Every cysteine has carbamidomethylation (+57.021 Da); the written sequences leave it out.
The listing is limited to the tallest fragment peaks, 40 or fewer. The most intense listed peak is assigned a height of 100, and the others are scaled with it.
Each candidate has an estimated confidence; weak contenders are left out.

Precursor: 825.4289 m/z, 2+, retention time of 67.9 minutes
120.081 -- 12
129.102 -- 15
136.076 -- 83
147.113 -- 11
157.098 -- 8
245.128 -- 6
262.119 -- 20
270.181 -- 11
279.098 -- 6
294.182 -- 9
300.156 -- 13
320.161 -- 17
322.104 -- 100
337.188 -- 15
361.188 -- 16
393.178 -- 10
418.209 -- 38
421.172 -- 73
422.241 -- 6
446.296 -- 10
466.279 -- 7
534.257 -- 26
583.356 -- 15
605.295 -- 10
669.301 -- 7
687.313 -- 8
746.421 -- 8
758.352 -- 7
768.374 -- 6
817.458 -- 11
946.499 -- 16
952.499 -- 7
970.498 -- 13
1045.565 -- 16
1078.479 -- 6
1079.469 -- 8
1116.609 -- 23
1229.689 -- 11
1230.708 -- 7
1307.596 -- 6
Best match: (+43.01)-DYVLAVEAYHSVIK [confident]
Formula: C76H116N18O23
Precursor mass error: -1.7 ppm
Bond coverage: 10 of 13
Organism: Homo sapiens
Precursor neutral mass: 1648.843 Da
Order not shown by the fragments: D1-Y2, S11-I13
Assignments:
120.081 -- 12 ?
129.102 -- 15 y1-H2O
136.076 -- 83 immonium Y
147.113 -- 11 y1
157.098 -- 8 ?
245.128 -- 6 ?
262.119 -- 20 ?
270.181 -- 11 ?
279.098 -- 6 ?
294.182 -- 9 ?
300.156 -- 13 int. AVE
320.161 -- 17 ?
322.104 -- 100 b2
337.188 -- 15 ?
361.188 -- 16 ?
393.178 -- 10 a3
418.209 -- 38 ?
421.172 -- 73 b3
422.241 -- 6 ?
446.296 -- 10 y4
466.279 -- 7 ?
534.257 -- 26 b4
583.356 -- 15 y5
605.295 -- 10 b5
669.301 -- 7 ?
687.313 -- 8 ?
746.421 -- 8 y6
758.352 -- 7 ?
768.374 -- 6 ?
817.458 -- 11 y7
946.499 -- 16 y8
952.499 -- 7 ?
970.498 -- 13 ?
1045.565 -- 16 y9
1078.479 -- 6 ?
1079.469 -- 8 ?
1116.609 -- 23 y10
1229.689 -- 11 y11
1230.708 -- 7 ?
1307.596 -- 6 ?

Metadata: The sample was taken from Homo sapiens. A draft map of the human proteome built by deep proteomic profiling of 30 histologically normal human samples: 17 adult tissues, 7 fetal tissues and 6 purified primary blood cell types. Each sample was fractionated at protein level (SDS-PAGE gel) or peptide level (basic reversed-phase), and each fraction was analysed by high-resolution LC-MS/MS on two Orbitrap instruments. Peptides were produced with trypsin as the protease. Peptide fragmentation: HCD.